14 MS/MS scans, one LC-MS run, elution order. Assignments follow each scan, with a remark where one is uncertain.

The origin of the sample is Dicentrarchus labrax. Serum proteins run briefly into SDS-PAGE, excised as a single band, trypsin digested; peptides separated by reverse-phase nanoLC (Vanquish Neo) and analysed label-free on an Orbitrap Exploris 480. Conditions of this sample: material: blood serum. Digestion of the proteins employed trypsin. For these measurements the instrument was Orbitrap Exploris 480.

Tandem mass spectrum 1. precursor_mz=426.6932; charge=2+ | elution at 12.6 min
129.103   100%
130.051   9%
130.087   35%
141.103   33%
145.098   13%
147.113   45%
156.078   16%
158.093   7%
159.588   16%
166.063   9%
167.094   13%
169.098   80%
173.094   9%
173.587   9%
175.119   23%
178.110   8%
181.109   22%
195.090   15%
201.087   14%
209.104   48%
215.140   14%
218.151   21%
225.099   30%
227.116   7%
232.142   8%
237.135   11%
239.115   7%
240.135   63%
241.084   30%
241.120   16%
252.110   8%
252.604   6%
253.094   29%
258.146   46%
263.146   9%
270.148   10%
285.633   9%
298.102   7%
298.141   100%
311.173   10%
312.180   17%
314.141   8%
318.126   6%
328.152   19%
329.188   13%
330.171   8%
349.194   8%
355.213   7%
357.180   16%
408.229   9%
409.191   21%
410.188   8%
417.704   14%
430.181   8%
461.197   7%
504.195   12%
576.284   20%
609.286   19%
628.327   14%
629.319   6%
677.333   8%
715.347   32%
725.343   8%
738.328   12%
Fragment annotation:
m/z 147.113: y1
m/z 218.151: y2
m/z 349.194: y3
m/z 253.094: b2
m/z 504.195: b4
m/z 252.604: b4^2
m/z 318.126: b5^2
m/z 129.103: y1-18
m/z 130.087: y1-17
m/z 225.099: a2
Best candidate: HN(+0.98)NHMAK
Chance of being right: 0.85
Other candidates: HNN(+0.98)HMAK, probability 0.10
These differ only in where the modification sits.
Modifications: deamidation on N2
Mass error: +1.2 ppm

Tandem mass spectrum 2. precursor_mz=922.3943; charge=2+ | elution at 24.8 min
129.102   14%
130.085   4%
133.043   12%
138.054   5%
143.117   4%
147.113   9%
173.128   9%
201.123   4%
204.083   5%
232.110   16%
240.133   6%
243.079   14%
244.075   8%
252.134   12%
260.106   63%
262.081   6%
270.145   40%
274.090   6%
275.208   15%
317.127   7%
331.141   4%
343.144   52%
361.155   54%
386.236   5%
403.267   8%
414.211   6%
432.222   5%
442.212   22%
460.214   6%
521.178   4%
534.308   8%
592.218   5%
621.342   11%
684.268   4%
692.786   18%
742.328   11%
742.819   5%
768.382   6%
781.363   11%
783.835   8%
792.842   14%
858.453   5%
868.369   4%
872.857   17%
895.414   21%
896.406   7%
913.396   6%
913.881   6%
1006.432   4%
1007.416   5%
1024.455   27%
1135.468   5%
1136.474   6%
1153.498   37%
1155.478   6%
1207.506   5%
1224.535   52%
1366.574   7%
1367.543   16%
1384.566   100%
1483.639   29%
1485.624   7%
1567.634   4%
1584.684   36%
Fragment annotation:
m/z 147.113: y1
m/z 275.208: y2
m/z 403.267: y3
m/z 534.308: y4
m/z 621.342: y5
m/z 781.363: y6
m/z 895.414: y7
m/z 1024.455: y8
m/z 1153.498: y9
m/z 1224.535: y10
m/z 1384.566: y11
m/z 692.786: y11^2
m/z 1483.639: y12
m/z 742.328: y12^2
m/z 1584.684: y13
m/z 792.842: y13^2
m/z 872.857: y14^2
m/z 260.106: b2
m/z 361.155: b3
m/z 129.102: y1-18
m/z 130.085: y1-17
m/z 386.236: y3-17
m/z 1136.474: y9-17
m/z 1207.506: y10-17
m/z 1367.543: y11-17
m/z 684.268: y11-17^2
m/z 783.835: y13-18^2
m/z 343.144: b3-18
m/z 442.212: b4-18
m/z 232.110: a2
m/z 913.396: p-18^2
m/z 913.881: p-17^2
m/z 173.128: int(TV-28)
m/z 201.123: int(TV)
m/z 133.043: imm(C(cam))
Best candidate: VC(+57.02)TVC(+57.02)AEENC(+57.02)SMQKK
Chance of being right: 0.99
Modifications: carbamidomethylation on C2, carbamidomethylation on C5 and carbamidomethylation on C10
Mass error: +0.4 ppm

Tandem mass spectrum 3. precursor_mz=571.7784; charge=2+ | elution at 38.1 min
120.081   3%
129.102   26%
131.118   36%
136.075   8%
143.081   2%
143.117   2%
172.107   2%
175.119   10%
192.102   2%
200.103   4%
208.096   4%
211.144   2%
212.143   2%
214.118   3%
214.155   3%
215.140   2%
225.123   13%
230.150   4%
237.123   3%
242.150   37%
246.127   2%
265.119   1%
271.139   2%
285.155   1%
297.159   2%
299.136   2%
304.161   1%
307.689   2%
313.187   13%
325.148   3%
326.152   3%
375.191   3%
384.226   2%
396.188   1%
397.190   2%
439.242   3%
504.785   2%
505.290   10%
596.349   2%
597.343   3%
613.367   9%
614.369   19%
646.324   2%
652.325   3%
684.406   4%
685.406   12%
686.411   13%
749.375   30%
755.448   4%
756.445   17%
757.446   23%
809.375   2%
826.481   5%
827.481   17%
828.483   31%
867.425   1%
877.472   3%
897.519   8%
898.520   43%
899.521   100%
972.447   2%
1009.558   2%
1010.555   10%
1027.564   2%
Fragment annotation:
m/z 175.119: y1
m/z 304.161: y2
m/z 646.324: y5
m/z 809.375: y6
m/z 972.447: y7
m/z 396.188: y6-18^2
m/z 143.117: a2
m/z 136.075: imm(Y)
Best candidate: AVYYLN(+0.98)NER
Chance of being right: 0.30
Other candidates: AVYYLNN(+0.98)ER, probability 0.15
These differ only in where the modification sits.

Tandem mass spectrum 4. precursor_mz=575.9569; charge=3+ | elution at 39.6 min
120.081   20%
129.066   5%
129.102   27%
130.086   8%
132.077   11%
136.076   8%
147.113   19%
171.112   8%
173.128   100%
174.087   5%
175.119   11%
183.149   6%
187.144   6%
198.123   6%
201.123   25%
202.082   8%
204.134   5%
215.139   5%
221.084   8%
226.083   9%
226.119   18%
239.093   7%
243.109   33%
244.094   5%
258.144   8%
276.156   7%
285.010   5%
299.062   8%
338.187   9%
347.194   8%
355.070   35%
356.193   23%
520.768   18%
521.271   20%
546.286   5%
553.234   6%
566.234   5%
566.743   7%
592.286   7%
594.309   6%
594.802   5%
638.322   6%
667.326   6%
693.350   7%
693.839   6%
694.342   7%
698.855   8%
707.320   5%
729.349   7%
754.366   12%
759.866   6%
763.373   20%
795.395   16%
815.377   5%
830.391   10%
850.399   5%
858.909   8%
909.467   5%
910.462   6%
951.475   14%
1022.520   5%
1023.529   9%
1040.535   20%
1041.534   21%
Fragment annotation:
m/z 147.113: y1
m/z 276.156: y2
m/z 667.326: y5
m/z 910.462: y7
m/z 1023.529: y8
m/z 698.855: y12^2
m/z 763.373: y13^2
m/z 201.123: b2
m/z 129.102: y1-18
m/z 130.086: y1-17
m/z 258.144: y2-18
m/z 754.366: y13-18^2
m/z 1041.534: b10-18
m/z 521.271: b10-18^2
m/z 173.128: a2
m/z 136.076: imm(Y)
Best candidate: TVESANTIN(+0.98)KYVEEK
Chance of being right: 0.60
Other candidates: TVESAN(+0.98)TINKYVEEK, probability 0.35
These differ only in where the modification sits.

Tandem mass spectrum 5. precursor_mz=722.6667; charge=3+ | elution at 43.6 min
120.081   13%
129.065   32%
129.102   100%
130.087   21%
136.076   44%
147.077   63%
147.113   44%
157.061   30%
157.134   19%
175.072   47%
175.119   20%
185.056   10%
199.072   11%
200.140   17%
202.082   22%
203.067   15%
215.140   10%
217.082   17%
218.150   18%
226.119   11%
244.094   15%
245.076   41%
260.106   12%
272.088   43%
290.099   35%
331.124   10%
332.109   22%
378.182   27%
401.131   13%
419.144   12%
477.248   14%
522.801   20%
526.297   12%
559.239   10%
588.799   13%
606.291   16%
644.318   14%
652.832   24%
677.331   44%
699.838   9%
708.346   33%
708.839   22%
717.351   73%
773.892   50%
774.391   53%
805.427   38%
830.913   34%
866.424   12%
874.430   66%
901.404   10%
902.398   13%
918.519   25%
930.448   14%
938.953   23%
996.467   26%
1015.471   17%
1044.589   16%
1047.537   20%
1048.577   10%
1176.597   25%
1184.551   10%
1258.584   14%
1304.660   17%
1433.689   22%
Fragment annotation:
m/z 147.113: y1
m/z 218.150: y2
m/z 378.182: y3
m/z 477.248: y4
m/z 606.291: y5
m/z 677.331: y6
m/z 805.427: y7
m/z 918.519: y8
m/z 1176.597: y10
m/z 588.799: y10^2
m/z 1304.660: y11
m/z 652.832: y11^2
m/z 1433.689: y12
m/z 717.351: y12^2
m/z 773.892: y13^2
m/z 830.913: y14^2
m/z 874.430: y15^2
m/z 938.953: y16^2
m/z 996.467: y17^2
m/z 175.072: b2
m/z 290.099: b3
m/z 419.144: b4
m/z 129.102: y1-18
m/z 130.087: y1-17
m/z 200.140: y2-18
m/z 644.318: y11-17^2
m/z 708.346: y12-18^2
m/z 708.839: y12-17^2
m/z 930.448: y16-17^2
m/z 157.061: b2-18
m/z 272.088: b3-18
m/z 401.131: b4-18
m/z 147.077: a2
m/z 185.056: int(SD-18)
m/z 199.072: int(ES-18)
m/z 202.082: int(SN)
m/z 203.067: int(SD)
m/z 217.082: int(ES)
m/z 245.076: int(DE)
m/z 260.106: int(VC(+57.02))
m/z 331.124: int(ESN)
m/z 332.109: int(SDE)
m/z 774.391: y13^2 M+1
Best candidate: SSDESNIEQEEIKAEVC(+57.02)AK
Chance of being right: 0.99
Modifications: carbamidomethylation on C17
Mass error: -0.5 ppm

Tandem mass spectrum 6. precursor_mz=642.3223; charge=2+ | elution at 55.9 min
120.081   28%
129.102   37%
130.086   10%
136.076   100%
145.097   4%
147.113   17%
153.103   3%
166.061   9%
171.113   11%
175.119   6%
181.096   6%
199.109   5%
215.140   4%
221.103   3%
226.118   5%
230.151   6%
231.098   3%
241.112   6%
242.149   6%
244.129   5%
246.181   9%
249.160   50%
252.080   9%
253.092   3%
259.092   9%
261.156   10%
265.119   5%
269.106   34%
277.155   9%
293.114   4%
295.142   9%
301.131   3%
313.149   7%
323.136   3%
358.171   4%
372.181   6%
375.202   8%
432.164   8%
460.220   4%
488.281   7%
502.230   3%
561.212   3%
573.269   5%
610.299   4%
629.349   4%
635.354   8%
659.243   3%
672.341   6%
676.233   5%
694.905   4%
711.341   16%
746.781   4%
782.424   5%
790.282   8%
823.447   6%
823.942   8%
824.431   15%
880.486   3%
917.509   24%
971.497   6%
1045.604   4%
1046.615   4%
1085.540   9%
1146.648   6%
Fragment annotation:
m/z 175.119: y1
m/z 610.299: y5
m/z 711.341: y6
m/z 824.431: y7
m/z 971.497: y8
m/z 1085.540: y9
m/z 199.109: b2
m/z 313.149: b3
m/z 460.220: b4
m/z 181.096: b2-18
m/z 295.142: b3-18
m/z 171.113: a2
m/z 375.202: int(NFL)
m/z 120.081: imm(F)
m/z 136.076: imm(Y)
Best candidate: (+26.02)-ATNFLTSGYQR
Chance of being right: 0.85
Modifications: an acetaldehyde adduct on the N-terminus
Mass error: -0.4 ppm

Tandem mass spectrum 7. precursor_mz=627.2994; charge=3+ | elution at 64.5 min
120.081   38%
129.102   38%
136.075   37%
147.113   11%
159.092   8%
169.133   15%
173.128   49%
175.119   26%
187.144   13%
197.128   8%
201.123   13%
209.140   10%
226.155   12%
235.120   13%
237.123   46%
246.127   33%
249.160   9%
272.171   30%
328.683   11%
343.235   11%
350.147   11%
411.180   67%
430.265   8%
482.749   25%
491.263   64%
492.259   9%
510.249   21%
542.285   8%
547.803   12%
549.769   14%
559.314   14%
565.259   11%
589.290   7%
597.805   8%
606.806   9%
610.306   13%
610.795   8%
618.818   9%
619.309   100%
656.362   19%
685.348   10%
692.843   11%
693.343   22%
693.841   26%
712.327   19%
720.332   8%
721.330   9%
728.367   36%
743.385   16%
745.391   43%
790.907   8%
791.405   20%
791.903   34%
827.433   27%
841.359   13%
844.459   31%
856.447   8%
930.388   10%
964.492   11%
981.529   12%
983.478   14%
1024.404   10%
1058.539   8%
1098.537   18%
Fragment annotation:
m/z 343.235: y3
m/z 430.265: y4
m/z 559.314: y5
m/z 656.362: y6
m/z 328.683: y6^2
m/z 743.385: y7
m/z 1058.539: y10
m/z 1024.404: b8
m/z 542.285: y5-17
m/z 237.123: a2
m/z 120.081: imm(F)
m/z 136.075: imm(Y)
m/z 159.092: imm(W)
Best candidate: TYFSHWSDLSPESPKV
Chance of being right: 0.85
Modifications: none
Mass error: -1.3 ppm

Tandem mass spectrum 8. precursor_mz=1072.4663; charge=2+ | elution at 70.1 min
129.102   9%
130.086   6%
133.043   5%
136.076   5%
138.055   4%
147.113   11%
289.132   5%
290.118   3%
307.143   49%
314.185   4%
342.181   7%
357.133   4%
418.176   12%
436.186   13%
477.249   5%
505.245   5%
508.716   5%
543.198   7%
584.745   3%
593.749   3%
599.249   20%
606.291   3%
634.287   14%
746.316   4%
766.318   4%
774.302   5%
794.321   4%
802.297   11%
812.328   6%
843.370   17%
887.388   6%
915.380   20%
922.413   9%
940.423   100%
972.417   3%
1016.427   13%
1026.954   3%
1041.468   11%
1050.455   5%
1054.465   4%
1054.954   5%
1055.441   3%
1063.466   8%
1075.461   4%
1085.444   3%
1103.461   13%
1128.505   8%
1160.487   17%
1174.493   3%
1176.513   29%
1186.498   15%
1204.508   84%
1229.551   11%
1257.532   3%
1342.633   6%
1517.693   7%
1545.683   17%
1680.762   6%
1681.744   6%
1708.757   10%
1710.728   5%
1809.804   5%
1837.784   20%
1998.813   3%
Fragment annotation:
m/z 147.113: y1
m/z 307.143: y2
m/z 436.186: y3
m/z 599.249: y4
m/z 746.316: y5
m/z 843.370: y6
m/z 940.423: y7
m/z 1041.468: y8
m/z 1128.505: y9
m/z 1229.551: y10
m/z 1342.633: y11
m/z 357.133: b3
m/z 543.198: b5
m/z 802.297: b7
m/z 915.380: b8
m/z 1016.427: b9
m/z 508.716: b9^2
m/z 1103.461: b10
m/z 1204.508: b11
m/z 1545.683: b14
m/z 1708.757: b15
m/z 1837.784: b16
m/z 129.102: y1-18
m/z 130.086: y1-17
m/z 289.132: y2-18
m/z 290.118: y2-17
m/z 418.176: y3-18
m/z 922.413: y7-18
m/z 1085.444: b10-18
m/z 1186.498: b11-18
m/z 593.749: b11-18^2
m/z 774.302: a7
m/z 887.388: a8
m/z 1075.461: a10
m/z 1176.513: a11
m/z 1517.693: a14
m/z 1063.466: p-18^2
m/z 342.181: int(PPF)
m/z 505.245: int(PPFY)
m/z 634.287: int(PPFYE)
m/z 794.321: int(PPFYEC(+57.02))
m/z 133.043: imm(C(cam))
m/z 136.076: imm(Y)
Best candidate: C(+39.99)GRGEC(+57.02)VLTSTPPFYEC(+57.02)K
Chance of being right: 0.70

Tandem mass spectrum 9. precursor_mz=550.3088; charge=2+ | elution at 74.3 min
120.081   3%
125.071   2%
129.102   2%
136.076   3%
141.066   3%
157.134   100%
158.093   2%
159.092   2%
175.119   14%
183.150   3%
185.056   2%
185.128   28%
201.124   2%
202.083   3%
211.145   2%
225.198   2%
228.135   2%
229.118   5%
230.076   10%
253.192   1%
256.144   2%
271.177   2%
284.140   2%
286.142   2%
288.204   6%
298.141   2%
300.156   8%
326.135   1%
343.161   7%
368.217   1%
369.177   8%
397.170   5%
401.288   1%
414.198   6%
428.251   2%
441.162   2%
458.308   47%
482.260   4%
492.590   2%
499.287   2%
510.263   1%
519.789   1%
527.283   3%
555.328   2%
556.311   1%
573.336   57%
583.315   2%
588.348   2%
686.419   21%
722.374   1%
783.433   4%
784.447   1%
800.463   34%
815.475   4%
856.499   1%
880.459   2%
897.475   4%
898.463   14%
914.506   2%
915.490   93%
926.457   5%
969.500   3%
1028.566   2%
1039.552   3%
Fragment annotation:
m/z 175.119: y1
m/z 288.204: y2
m/z 401.288: y3
m/z 458.308: y4
m/z 573.336: y5
m/z 686.419: y6
m/z 800.463: y7
m/z 915.490: y8
m/z 1028.566: y9
m/z 185.128: b2
m/z 300.156: b3
m/z 414.198: b4
m/z 527.283: b5
m/z 158.093: y1-17
m/z 271.177: y2-17
m/z 555.328: y5-18
m/z 556.311: y5-17
m/z 783.433: y7-17
m/z 897.475: y8-18
m/z 898.463: y8-17
m/z 397.170: b4-17
m/z 157.134: a2
m/z 499.287: a5
m/z 201.124: int(LN(+0.98)-28)
m/z 202.083: int(N(+0.98)N-28)
m/z 228.135: int(NL)
m/z 229.118: int(LN(+0.98))
m/z 230.076: int(N(+0.98)N)
m/z 286.142: int(LDG)
m/z 343.161: int(LN(+0.98)N)
Best candidate: ALN(+0.98)NLDGLLR
Chance of being right: 0.99
Modifications: deamidation on N3
Mass error: -0.3 ppm

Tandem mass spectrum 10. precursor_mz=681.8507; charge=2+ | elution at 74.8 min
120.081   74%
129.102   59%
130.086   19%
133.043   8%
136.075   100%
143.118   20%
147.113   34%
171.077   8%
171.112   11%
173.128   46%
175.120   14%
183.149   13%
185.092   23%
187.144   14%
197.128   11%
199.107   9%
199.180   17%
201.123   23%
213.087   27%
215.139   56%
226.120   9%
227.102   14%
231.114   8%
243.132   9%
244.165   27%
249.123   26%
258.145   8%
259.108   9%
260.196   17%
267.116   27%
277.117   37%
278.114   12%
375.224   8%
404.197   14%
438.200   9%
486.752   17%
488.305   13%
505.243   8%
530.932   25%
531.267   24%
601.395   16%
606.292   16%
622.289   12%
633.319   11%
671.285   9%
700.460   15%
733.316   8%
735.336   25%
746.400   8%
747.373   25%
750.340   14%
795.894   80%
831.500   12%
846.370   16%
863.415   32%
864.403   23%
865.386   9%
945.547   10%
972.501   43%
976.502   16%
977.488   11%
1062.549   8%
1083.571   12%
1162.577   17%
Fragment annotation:
m/z 147.113: y1
m/z 622.289: y6
m/z 750.340: y7
m/z 863.415: y8
m/z 976.502: y9
m/z 1162.577: y11
m/z 201.123: b2
m/z 258.145: b3
m/z 129.102: y1-18
m/z 130.086: y1-17
m/z 733.316: y7-17
m/z 173.128: a2
Best candidate: SLGELIQTMN(+0.98)GAK
Chance of being right: 0.85
Modifications: deamidation on N10
Mass error: +0.6 ppm

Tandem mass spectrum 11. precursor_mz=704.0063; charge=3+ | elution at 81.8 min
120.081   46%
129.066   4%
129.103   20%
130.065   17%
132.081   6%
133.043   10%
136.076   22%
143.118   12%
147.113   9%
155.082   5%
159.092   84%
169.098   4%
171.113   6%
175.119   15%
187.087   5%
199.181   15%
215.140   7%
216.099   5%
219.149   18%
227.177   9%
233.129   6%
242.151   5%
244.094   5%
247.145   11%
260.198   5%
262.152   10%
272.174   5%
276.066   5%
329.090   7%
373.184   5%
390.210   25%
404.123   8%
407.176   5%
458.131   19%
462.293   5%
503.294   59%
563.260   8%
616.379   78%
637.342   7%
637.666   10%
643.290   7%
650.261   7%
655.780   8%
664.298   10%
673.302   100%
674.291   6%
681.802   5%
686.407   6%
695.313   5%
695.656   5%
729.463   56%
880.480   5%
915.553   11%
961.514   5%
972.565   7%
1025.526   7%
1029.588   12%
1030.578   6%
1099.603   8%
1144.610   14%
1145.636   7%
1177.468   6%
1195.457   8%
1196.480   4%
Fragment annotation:
m/z 175.119: y1
m/z 262.152: y2
m/z 390.210: y3
m/z 503.294: y4
m/z 616.379: y5
m/z 729.463: y6
m/z 915.553: y7
m/z 972.565: y8
m/z 1029.588: y9
m/z 1144.610: y10
m/z 247.145: b2
m/z 407.176: b3
m/z 650.261: b5
m/z 373.184: y3-17
m/z 1177.468: b11-18
m/z 219.149: a2
m/z 199.181: int(LL-28)
m/z 216.099: int(QS)
m/z 227.177: int(LL)
m/z 242.151: int(IQ)
m/z 244.094: int(DQ)
m/z 276.066: int(C(+57.02)D)
m/z 404.123: int(C(+57.02)DQ)
m/z 120.081: imm(F)
m/z 133.043: imm(C(cam))
m/z 159.092: imm(W)
Best candidate: VFC(+57.02)DQSTQN(+0.98)GGWLLIQSR
Chance of being right: 0.98
Modifications: carbamidomethylation on C3 and deamidation on N9
Mass error: +1.0 ppm

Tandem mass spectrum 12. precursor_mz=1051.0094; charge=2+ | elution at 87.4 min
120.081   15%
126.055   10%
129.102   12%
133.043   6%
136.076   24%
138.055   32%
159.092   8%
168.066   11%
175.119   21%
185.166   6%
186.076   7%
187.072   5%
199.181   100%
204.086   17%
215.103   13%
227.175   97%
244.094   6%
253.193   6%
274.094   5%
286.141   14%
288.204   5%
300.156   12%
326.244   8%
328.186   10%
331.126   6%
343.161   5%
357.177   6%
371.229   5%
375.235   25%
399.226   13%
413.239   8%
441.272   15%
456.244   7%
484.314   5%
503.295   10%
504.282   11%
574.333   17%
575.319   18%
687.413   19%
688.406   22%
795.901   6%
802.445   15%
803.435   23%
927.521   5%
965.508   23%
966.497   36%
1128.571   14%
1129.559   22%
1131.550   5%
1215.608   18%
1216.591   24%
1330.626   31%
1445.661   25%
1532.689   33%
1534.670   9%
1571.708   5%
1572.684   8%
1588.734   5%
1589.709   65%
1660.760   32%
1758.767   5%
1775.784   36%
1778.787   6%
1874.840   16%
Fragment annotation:
m/z 175.119: y1
m/z 288.204: y2
m/z 375.235: y3
m/z 503.295: y4
m/z 574.333: y5
m/z 687.413: y6
m/z 802.445: y7
m/z 965.508: y8
m/z 1128.571: y9
m/z 1215.608: y10
m/z 1330.626: y11
m/z 1445.661: y12
m/z 1532.689: y13
m/z 1589.709: y14
m/z 1660.760: y15
m/z 1775.784: y16
m/z 1874.840: y17
m/z 227.175: b2
m/z 326.244: b3
m/z 441.272: b4
m/z 1571.708: y14-18
m/z 1572.684: y14-17
m/z 1758.767: y16-17
m/z 199.181: a2
m/z 187.072: int(DA)
m/z 215.103: int(VD)
m/z 244.094: int(DAG)
m/z 286.141: int(VDA)
m/z 300.156: int(DLA)
m/z 328.186: int(IVD)
m/z 331.126: int(DAGS)
m/z 343.161: int(VDAG)
m/z 399.226: int(IVDA)
m/z 136.076: imm(Y)
Best candidate: LIVDAGSDN(+0.98)SYYDLAQSLR
Chance of being right: 0.90
Modifications: deamidation on N9
Mass error: +1.5 ppm

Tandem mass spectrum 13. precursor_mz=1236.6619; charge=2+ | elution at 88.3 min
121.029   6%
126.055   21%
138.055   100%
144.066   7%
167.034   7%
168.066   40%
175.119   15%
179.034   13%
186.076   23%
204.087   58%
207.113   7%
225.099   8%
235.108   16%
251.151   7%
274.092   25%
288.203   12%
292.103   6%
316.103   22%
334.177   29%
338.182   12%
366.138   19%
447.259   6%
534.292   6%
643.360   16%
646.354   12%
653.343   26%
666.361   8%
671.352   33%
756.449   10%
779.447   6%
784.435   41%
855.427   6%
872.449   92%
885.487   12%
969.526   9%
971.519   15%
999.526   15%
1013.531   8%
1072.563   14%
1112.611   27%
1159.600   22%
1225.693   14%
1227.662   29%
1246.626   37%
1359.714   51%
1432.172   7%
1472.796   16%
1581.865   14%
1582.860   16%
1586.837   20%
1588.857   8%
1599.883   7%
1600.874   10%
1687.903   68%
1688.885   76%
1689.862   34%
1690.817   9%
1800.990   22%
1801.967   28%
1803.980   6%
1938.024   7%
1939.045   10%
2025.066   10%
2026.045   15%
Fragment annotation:
m/z 175.119: y1
m/z 288.203: y2
m/z 646.354: y5
m/z 872.449: y7
m/z 971.519: y8
m/z 1072.563: y9
m/z 1159.600: y10
m/z 1246.626: y11
m/z 1359.714: y12
m/z 1472.796: y13
m/z 1586.837: y14
m/z 1687.903: y15
m/z 1800.990: y16
m/z 1938.024: y17
m/z 969.526: y17^2
m/z 2025.066: y18
m/z 235.108: b2
m/z 334.177: b3
m/z 447.259: b4
m/z 534.292: b5
m/z 671.352: b6
m/z 784.435: b7
m/z 885.487: b8
m/z 999.526: b9
m/z 1112.611: b10
m/z 1225.693: b11
m/z 1599.883: b15
m/z 855.427: y7-17
m/z 653.343: b6-18
m/z 1581.865: b15-18
m/z 1582.860: b15-17
m/z 207.113: a2
m/z 643.360: a6
m/z 1227.662: p-17^2
m/z 225.099: int(SH)
m/z 251.151: int(HI)
m/z 338.182: int(ISH)
m/z 1600.874: b15 M+1
Best candidate: SFVISHITNILSSTVPETQELR picked at isotope +1
Chance of being right: 0.99
Modifications: none

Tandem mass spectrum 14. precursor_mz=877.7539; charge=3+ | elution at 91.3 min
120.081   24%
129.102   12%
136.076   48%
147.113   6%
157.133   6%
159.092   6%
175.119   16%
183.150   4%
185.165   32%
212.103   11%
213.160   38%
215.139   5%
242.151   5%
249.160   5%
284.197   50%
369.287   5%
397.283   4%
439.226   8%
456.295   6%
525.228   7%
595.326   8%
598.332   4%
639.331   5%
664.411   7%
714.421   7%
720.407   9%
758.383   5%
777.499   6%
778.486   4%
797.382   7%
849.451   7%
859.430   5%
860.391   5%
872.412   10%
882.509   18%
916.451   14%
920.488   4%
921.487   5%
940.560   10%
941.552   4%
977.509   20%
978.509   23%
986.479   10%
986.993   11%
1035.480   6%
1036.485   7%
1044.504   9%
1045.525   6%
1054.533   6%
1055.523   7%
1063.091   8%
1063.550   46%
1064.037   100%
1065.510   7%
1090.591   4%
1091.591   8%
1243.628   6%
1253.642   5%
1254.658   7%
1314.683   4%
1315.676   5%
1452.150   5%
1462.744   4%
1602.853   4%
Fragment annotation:
m/z 175.119: y1
m/z 439.226: y3
m/z 595.326: y5
m/z 758.383: y6
m/z 859.430: y7
m/z 916.451: y8
m/z 1044.504: y9
m/z 598.332: b6
m/z 136.076: imm(Y)
m/z 159.092: imm(W)
Best candidate: VWAAGIVSWGVDC(+57.02)GQQGTYGVYTR picked at isotope +1
Chance of being right: 0.90
Modifications: carbamidomethylation on C13